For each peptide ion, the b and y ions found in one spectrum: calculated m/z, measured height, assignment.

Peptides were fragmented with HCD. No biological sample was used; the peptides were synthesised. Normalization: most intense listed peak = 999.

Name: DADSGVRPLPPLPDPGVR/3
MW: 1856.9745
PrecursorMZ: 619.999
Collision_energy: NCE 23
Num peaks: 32
175.119 7 y1
187.071 116 b2
302.098 69 b3
320.674 464 y6^2
351.164 11 b7^2
389.130 34 b4
399.691 41 b8^2
425.743 24 y8^2
428.262 586 y4
446.152 9 b5
456.233 170 b9^2
474.269 704 y9^2
504.759 760 b10^2
543.289 25 y5
545.220 22 b6
553.285 485 b11^2
579.338 25 y11^2
609.828 283 b12^2
640.341 999 y6
657.388 52 y12^2
701.321 57 b7
706.922 25 y13^2
715.867 8 b14^2
753.425 54 y7
778.949 185 y15^2
798.374 25 b8
836.462 278 y16^2
850.478 353 y8
911.458 668 b9
947.531 91 y9
1008.511 9 b10
1218.648 195 b12

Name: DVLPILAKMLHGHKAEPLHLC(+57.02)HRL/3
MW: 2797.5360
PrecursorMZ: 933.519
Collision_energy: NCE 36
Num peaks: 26
215.103 999 b2
288.203 52 y2
328.187 196 b3
418.221 108 y6^2
425.239 232 b4
523.290 119 y8^2
585.293 189 y4
687.377 141 y11^2
698.377 170 y5
755.907 160 y12^2
784.417 163 y13^2
835.436 236 y6
852.947 275 y14^2
909.489 231 y15^2
975.009 191 y16^2
1039.057 269 y17^2
1045.572 587 y8
1074.575 392 y18^2
1131.117 330 y19^2
1174.615 143 y9
1187.648 108 b21^2
1187.659 108 y20^2
1236.186 712 y21^2
1245.652 233 y10
1510.806 59 y12
1567.827 61 y13

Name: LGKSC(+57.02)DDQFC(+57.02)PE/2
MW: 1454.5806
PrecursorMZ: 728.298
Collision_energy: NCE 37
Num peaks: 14
148.060 39 y1
171.113 9 b2
245.113 999 y2
299.208 21 b3
386.240 29 b4
388.666 9 b7^2
405.144 82 y3
452.695 9 b8^2
546.270 25 b5
661.297 40 b6
776.324 60 b7
904.383 79 b8
1051.451 38 b9
1211.482 20 b10

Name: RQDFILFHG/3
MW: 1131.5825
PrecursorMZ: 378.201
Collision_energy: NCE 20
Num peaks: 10
213.098 397 y2
237.129 69 y4^2
285.167 44 b2
293.671 35 y5^2
360.167 234 y3
400.194 614 b3
473.251 724 y4
547.262 999 b4
586.335 188 y5
660.346 165 b5